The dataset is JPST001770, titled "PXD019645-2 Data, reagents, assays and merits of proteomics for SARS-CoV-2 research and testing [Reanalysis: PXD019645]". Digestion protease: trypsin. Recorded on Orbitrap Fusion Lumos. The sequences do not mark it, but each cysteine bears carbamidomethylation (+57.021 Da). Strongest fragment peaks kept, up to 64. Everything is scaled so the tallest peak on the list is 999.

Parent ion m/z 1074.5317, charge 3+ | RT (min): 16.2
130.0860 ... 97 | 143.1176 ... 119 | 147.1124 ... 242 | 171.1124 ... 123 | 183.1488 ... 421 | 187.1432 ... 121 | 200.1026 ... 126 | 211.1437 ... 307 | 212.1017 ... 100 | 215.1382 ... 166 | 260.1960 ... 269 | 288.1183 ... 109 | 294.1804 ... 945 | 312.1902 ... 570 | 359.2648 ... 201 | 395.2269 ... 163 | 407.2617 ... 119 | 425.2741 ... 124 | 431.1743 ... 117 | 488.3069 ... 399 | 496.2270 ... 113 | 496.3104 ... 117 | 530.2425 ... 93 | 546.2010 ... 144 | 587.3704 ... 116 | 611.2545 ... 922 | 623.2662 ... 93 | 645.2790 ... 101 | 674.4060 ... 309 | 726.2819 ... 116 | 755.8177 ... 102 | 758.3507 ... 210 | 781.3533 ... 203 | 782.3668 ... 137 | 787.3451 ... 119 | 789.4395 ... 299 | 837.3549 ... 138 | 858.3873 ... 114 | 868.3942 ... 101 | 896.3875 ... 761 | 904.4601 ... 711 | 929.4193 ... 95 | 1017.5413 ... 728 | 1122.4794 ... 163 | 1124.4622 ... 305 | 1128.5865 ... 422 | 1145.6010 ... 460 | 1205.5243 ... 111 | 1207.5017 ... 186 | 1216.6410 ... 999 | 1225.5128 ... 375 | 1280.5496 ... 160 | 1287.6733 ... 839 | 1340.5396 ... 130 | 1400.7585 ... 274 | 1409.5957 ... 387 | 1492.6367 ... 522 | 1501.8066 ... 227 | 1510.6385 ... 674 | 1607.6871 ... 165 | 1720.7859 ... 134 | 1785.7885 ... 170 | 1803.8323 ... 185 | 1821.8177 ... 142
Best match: GLDPNFHDPETGETPLTLAAQLDDSVEVIK
Confidence: 99%
Runners-up: none in contention
Formula: C141H221N35O51; Share of listed intensity explained: 81%; Bonds covered: 22 of 29; Neutral mass: 3220.573 Da; Order taken from the database: G1-L2, D3-H7, P9-E10, T11-G12
Ions assigned: {"1216.64": "y11", "294.18": "internal TPL-18", "611.25": "internal PNFHD", "1287.67": "y12", "896.39": "b8", "1017.54": "y9", "904.46": "y8", "1510.64": "b14", "312.19": "internal TPL", "1492.64": "b14-18", "1145.60": "y10", "183.15": "internal PL-28", "488.31": "y4", "1409.60": "b13", "674.41": "y6", "211.14": "internal PL", "789.44": "y7", "1400.76": "y13", "260.20": "y2", "147.11": "y1", "1501.81": "y14", "781.35": "b7", "359.26": "y3", "215.14": "internal LT", "1607.69": "b15", "1122.48": "b10", "1280.55": "b12", "1821.82": "b17", "1720.79": "b16", "200.10": "internal AQ", "425.27": "internal PLTL", "171.11": "b2", "187.14": "internal LT-28", "143.12": "a2", "496.31": "internal PLTLA", "431.17": "internal LDDS", "587.37": "y5", "496.23": "internal PNFH", "1205.52": "b11-18", "288.12": "internal ETG", "755.82": "b14(2+)", "868.39": "a8", "212.10": "internal PN", "130.09": "y1-17"}